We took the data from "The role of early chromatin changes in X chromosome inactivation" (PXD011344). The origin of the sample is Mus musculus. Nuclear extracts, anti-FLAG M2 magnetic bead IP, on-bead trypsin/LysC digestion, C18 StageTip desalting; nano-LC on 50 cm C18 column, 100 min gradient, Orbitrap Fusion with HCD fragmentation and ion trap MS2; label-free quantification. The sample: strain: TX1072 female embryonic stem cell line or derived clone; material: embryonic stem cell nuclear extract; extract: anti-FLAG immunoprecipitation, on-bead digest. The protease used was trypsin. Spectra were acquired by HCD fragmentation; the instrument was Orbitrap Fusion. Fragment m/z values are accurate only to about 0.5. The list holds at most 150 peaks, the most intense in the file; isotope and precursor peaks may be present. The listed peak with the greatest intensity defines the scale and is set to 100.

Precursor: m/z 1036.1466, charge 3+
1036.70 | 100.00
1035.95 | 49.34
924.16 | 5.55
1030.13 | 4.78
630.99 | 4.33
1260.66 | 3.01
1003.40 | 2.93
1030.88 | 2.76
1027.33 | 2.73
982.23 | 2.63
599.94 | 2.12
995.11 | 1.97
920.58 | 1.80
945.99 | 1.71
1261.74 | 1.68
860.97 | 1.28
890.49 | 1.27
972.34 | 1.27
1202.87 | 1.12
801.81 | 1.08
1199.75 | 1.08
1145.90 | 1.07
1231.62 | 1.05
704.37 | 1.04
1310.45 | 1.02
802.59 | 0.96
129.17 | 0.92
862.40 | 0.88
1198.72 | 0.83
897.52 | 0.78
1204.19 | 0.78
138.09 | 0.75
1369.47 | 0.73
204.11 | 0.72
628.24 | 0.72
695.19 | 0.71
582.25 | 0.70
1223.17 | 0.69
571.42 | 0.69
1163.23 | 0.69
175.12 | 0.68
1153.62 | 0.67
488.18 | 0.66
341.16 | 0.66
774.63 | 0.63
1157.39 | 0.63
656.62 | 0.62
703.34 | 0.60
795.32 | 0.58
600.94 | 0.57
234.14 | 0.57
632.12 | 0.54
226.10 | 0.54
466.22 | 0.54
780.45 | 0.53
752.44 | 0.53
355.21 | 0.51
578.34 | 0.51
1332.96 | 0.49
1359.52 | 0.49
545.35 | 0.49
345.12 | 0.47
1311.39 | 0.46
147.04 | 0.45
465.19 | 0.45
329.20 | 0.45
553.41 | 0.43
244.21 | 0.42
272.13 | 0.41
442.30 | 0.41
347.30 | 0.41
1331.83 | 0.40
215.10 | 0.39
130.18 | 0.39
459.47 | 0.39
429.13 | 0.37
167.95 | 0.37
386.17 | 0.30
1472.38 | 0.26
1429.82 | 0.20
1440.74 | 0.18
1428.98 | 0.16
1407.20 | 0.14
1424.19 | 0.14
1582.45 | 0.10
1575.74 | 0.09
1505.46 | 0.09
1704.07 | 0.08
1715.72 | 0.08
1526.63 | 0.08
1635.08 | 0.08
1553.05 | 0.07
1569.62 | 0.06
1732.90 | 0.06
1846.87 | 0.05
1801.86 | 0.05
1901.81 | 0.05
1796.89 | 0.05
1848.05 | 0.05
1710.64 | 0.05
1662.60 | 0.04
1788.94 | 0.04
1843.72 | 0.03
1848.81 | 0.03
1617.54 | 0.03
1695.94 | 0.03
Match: VGDTDGTGNLDGKKEDEDPQDGGSLASTLSK [highly likely]
Formula: C125H204N36O56
Error: -1.4 ppm
Cleavages seen: 12 of 30
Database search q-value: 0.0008
From protein: G patch domain-containing protein 8 (Gpatch8, A2A6A1)
Residues: 346-376
Organism: Mus musculus
Neutral mass: 3105.418 Da
Order not fixed by the main ion series: V1-D3, T4-D5, T7-G8, L10-E17, Q20-D21, G22-T28
Peak identities:
147.04	y1
234.14	y2
244.21	a3
272.13	b3
329.20	y3-H2O
347.30	y3
355.21	b4-H2O
488.18	b5
545.35	b6
578.34	b17^3
628.24	b7-H2O
630.99	y13^2
703.34	b8
920.58	y10
924.16	b18^2
945.99	y28^3
972.34	b19^2
1030.13	prec-H2O^3
1145.90	y22^2
1202.87	y23^2
1260.66	y13
1261.74	y13 iso1
1310.45	y26^2
1846.87	b18
1848.05	b18 iso1